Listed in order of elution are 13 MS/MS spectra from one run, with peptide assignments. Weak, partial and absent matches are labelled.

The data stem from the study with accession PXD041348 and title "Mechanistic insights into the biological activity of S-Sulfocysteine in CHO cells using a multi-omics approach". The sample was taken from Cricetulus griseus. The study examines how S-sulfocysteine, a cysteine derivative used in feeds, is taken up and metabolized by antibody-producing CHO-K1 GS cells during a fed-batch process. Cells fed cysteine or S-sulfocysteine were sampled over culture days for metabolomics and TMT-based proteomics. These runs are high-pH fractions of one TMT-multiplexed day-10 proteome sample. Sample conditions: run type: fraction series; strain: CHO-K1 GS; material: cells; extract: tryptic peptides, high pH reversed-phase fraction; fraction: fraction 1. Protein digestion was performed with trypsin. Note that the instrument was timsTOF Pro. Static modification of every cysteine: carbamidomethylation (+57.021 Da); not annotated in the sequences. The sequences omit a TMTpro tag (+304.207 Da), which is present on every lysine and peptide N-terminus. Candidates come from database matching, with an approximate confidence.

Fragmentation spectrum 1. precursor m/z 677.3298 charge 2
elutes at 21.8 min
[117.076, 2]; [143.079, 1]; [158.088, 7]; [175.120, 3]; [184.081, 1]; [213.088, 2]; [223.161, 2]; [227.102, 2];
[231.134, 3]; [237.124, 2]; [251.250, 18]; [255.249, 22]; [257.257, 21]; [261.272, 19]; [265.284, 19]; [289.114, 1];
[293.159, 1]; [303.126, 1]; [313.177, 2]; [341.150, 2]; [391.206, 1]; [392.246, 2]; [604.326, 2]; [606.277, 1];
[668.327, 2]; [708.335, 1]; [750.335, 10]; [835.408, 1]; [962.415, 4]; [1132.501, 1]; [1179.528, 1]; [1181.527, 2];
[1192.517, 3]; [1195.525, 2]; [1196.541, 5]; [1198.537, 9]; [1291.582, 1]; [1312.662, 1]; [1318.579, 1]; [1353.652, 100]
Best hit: SPDGSSTGADR (strong, 90%)
Matched peaks: 175.120 y1; 392.246 b1; 604.326 b3; 606.277 y6; 668.327 precursor-H2O^2; 750.335 y8; 835.408 b6; 962.415 y10; 1179.528 b10; 1353.652 precursor

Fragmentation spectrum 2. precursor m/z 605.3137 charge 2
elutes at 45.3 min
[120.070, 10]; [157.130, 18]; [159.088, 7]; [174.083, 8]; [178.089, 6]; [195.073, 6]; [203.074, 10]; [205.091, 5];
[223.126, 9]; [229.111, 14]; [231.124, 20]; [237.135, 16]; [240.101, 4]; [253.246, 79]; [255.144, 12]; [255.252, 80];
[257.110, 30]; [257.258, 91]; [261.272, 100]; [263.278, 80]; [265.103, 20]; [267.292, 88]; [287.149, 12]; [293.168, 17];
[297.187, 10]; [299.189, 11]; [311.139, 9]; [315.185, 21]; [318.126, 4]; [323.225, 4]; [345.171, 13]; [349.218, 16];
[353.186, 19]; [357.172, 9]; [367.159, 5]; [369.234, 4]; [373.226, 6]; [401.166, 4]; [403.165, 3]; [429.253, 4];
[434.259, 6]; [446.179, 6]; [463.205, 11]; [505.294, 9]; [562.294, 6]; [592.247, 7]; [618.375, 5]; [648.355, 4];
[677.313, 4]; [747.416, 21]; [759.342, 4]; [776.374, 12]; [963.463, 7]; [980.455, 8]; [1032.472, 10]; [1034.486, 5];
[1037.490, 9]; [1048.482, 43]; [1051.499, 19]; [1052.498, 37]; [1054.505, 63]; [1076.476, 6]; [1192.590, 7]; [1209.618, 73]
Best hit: EALEQCR (strong, 90%)
Matched peaks: 318.126 y2-NH3; 434.259 b1; 446.179 y3-NH3; 463.205 y3; 505.294 b2; 592.247 y4; 618.375 b3; 747.416 b4; 759.342 y6-NH3; 776.374 y6; 1209.618 precursor

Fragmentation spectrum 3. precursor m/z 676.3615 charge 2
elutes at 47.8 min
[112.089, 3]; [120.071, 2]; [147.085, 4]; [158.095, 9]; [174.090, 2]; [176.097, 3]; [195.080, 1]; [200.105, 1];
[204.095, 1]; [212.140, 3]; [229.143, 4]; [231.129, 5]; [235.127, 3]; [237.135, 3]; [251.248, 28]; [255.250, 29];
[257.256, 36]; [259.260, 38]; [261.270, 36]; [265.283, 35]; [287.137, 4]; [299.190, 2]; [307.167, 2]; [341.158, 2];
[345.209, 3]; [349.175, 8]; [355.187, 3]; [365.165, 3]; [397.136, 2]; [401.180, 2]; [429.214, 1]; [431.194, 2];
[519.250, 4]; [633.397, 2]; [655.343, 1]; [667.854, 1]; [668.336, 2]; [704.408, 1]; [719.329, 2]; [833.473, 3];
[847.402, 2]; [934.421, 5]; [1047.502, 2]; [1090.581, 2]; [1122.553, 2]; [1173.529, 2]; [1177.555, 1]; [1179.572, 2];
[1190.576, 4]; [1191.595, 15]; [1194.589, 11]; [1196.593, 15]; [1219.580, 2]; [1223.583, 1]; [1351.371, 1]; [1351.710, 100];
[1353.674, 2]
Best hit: LSQAEQESR (strong, 90%)
Matched peaks: 112.089 imm R-NH3; 158.095 y1-NH3; 519.250 y4; 633.397 b3; 667.854 precursor-NH3^2; 719.329 y6; 833.473 b5; 847.402 y7; 934.421 y8; 1090.581 b7

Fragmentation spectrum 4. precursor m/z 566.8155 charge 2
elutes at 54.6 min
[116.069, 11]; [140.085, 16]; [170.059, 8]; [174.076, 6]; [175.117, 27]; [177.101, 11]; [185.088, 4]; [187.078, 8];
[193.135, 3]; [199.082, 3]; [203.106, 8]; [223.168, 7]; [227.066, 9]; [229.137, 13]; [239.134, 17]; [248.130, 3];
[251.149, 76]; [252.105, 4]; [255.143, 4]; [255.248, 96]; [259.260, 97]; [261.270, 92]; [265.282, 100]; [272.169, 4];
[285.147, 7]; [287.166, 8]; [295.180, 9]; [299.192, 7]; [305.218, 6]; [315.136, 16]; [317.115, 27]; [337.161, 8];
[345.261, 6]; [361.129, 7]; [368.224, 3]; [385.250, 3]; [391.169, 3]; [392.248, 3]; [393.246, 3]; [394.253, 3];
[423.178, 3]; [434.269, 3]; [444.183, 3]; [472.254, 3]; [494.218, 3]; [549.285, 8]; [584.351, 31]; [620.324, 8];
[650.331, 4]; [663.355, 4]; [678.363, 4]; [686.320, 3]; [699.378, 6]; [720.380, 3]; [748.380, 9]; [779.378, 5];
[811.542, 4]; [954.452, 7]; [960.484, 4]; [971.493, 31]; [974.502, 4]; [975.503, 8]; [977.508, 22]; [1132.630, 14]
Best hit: EDAQLPR (strong, 90%)
Matched peaks: 175.117 y1; 255.143 y2-NH3; 272.169 y2; 368.224 y3-NH3; 385.250 y3; 549.285 b2; 584.351 y5; 620.324 b3; 699.378 y6; 720.380 a4; 748.380 b4; 1132.630 precursor

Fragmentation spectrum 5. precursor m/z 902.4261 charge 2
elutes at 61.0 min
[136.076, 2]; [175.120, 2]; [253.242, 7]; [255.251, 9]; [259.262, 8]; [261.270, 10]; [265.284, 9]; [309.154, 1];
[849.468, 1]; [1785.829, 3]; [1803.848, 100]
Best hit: LQESSPGYSCSER (weak, 60%)
Matched peaks: 136.076 imm Y; 175.120 y1; 849.468 b5; 1803.848 precursor

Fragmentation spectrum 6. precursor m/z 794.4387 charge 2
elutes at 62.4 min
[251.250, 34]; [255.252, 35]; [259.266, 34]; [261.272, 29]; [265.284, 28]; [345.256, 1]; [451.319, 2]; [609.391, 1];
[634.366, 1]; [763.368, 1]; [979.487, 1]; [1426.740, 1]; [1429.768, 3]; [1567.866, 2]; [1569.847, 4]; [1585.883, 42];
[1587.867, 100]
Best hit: ETVTEDASK (strong, 90%)
Matched peaks: 451.319 y1; 609.391 y3; 634.366 b3; 979.487 b6; 1587.867 precursor

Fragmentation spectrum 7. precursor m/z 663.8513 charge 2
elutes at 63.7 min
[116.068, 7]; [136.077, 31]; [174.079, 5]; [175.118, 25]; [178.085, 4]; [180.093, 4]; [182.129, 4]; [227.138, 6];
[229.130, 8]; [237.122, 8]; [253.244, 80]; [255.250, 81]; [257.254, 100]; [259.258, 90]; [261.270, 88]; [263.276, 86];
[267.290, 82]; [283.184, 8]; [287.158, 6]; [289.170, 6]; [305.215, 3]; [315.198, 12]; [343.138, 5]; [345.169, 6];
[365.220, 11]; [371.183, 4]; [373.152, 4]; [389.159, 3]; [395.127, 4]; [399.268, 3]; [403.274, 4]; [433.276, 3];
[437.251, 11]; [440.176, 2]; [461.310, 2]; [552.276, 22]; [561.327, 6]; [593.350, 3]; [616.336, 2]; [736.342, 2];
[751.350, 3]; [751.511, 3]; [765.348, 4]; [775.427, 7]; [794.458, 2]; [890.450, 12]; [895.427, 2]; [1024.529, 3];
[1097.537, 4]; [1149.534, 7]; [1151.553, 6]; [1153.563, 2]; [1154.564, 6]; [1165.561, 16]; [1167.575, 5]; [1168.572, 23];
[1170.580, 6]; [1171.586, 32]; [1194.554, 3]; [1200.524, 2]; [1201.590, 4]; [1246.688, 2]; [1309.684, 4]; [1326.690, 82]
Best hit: QQVDDYVR (strong, 90%)
Matched peaks: 136.077 imm Y; 175.118 y1; 305.215 intact tag; 433.276 b1; 437.251 y3; 552.276 y4; 561.327 b2; 775.427 b4; 890.450 b5; 1326.690 precursor

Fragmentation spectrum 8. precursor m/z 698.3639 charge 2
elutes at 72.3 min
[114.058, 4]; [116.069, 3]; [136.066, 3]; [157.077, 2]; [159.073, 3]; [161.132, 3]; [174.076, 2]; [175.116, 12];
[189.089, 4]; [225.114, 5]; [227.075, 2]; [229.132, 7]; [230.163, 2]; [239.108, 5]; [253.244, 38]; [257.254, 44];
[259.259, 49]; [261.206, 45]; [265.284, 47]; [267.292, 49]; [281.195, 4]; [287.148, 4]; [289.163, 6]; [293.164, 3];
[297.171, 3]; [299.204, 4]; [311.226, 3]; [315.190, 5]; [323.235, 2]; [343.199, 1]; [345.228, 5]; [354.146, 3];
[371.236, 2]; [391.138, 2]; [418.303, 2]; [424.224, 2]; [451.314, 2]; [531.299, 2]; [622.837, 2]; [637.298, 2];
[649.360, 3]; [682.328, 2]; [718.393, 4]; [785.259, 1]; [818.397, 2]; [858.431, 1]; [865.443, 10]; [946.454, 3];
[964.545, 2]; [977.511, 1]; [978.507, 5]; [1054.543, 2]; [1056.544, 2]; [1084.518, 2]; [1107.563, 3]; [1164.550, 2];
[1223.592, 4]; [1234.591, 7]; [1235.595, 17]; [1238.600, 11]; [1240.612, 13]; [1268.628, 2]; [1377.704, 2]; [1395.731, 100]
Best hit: ICASEIENR (strong, 90%)
Matched peaks: 175.116 y1; 289.163 y2; 418.303 b1; 531.299 y4; 649.360 b3; 718.393 b4-H2O; 818.397 y7; 865.443 b5; 978.507 b6; 1107.563 b7

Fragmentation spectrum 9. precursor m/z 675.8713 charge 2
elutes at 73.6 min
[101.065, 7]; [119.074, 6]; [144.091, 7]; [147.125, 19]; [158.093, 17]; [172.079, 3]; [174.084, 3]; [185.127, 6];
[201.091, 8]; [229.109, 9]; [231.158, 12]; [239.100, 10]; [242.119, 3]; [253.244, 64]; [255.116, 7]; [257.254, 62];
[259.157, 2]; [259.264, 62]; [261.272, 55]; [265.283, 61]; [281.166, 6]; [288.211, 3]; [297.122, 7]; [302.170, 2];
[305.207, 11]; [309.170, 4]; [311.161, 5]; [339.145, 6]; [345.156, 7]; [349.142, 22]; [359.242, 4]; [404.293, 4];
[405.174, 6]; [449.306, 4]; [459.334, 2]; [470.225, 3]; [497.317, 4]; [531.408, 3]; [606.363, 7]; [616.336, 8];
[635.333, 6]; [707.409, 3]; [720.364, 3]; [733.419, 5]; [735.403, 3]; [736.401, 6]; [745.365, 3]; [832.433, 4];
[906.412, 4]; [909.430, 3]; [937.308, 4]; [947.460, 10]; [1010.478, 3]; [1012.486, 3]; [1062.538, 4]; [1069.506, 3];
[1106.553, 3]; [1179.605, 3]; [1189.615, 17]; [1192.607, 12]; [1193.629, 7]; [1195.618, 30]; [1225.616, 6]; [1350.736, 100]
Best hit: VMAEQEAIR (strong, 90%)
Matched peaks: 158.093 y1-NH3; 359.242 y3; 606.363 b3; 616.336 y5; 707.409 a4; 735.403 b4; 947.460 y8; 1350.736 precursor

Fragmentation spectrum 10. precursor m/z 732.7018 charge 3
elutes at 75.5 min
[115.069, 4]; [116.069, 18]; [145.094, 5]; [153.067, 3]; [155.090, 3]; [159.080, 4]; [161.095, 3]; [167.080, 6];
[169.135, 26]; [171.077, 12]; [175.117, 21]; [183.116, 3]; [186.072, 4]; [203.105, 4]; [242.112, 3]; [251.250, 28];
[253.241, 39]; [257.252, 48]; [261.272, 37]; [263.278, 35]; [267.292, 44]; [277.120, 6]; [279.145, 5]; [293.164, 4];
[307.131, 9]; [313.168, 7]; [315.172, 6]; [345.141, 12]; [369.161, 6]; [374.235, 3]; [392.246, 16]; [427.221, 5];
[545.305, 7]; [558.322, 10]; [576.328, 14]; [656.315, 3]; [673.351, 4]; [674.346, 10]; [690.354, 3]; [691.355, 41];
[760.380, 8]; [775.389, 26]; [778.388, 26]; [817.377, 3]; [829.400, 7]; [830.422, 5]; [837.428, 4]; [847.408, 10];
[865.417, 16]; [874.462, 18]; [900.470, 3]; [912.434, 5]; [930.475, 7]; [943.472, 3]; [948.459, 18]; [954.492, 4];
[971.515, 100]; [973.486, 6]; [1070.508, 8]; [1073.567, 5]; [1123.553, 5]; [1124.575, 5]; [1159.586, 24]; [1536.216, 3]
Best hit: SPSDSSTASTPVTEQIER (very strong, 99%)
Matched peaks: 175.117 y1; 392.246 b1; 545.305 y4; 558.322 b3-H2O; 576.328 b3; 673.351 b4-H2O; 674.346 y5; 691.355 b4; 760.380 b5-H2O; 775.389 y6; 778.388 b5; 837.428 a6; 847.408 b6-H2O; 865.417 b6; 874.462 y7; 948.459 b7-H2O; 954.492 y8-NH3; 971.515 y8; 1159.586 y10

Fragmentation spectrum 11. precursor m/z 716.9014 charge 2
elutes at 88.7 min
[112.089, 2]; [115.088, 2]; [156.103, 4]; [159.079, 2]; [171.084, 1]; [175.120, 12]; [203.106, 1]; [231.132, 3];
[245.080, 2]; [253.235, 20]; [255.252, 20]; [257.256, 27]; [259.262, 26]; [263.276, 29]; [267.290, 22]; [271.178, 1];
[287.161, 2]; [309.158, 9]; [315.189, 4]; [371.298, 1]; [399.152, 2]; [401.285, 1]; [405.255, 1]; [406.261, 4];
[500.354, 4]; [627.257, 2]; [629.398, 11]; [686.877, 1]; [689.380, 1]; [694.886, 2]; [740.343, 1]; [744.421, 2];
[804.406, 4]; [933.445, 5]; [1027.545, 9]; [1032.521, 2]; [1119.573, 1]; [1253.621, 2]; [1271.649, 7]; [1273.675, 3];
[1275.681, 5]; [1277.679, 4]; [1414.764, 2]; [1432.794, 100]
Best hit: TPGEDEVLLR (very strong, 99%)
Matched peaks: 175.120 y1; 271.178 y2-NH3; 401.285 y3; 406.261 b1; 500.354 y4; 629.398 y5; 689.380 b4; 744.421 y6; 804.406 b5; 933.445 b6; 1027.545 y9; 1032.521 b7; 1432.794 precursor

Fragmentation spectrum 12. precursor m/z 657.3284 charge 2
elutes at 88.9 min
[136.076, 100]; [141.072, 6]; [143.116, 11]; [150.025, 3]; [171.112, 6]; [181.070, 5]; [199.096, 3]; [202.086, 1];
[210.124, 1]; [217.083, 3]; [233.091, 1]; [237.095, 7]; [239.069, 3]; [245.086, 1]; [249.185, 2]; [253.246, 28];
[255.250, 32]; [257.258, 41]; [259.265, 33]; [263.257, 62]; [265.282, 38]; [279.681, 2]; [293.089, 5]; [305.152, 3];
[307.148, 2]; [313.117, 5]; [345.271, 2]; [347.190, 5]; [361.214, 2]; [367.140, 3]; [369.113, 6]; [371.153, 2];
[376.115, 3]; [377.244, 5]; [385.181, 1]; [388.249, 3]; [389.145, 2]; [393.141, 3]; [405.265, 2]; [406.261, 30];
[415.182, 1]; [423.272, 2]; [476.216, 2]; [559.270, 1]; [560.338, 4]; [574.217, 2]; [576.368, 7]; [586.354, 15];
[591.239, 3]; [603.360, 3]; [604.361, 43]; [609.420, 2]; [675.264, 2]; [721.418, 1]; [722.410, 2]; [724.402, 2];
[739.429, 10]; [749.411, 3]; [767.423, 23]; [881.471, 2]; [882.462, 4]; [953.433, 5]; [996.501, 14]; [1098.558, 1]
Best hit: TPTYNDEGL (strong, 95%)
Matched peaks: 136.076 imm Y; 171.112 y2-H2O; 393.141 internal YND; 406.261 b1; 415.182 y4-H2O; 476.216 internal PTYN; 576.368 a3; 586.354 b3-H2O; 591.239 internal PTYND; 604.361 b3; 739.429 a4; 749.411 b4-H2O; 767.423 b4; 881.471 b5; 996.501 b6

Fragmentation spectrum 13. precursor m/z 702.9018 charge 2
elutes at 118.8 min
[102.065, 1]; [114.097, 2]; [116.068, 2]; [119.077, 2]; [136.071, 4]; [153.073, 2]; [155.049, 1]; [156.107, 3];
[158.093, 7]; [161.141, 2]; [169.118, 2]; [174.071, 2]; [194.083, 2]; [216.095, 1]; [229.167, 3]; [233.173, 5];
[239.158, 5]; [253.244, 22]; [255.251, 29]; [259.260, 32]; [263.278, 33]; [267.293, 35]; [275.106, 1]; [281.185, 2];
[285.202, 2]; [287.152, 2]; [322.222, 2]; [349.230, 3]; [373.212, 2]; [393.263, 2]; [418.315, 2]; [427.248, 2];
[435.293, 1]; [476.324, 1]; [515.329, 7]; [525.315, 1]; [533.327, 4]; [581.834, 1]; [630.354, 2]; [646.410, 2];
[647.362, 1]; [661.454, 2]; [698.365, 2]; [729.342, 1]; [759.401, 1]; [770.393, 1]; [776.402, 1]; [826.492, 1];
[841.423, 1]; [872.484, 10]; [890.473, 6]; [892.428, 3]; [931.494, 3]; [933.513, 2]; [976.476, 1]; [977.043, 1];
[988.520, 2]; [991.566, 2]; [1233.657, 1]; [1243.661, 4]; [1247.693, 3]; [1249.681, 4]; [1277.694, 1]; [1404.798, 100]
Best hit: LDLEDVQLR (strong, 90%)
Matched peaks: 158.093 y1-NH3; 515.329 y4; 533.327 b2; 630.354 y5; 646.410 b3; 759.401 y6; 872.484 y7; 890.473 b5; 1404.798 precursor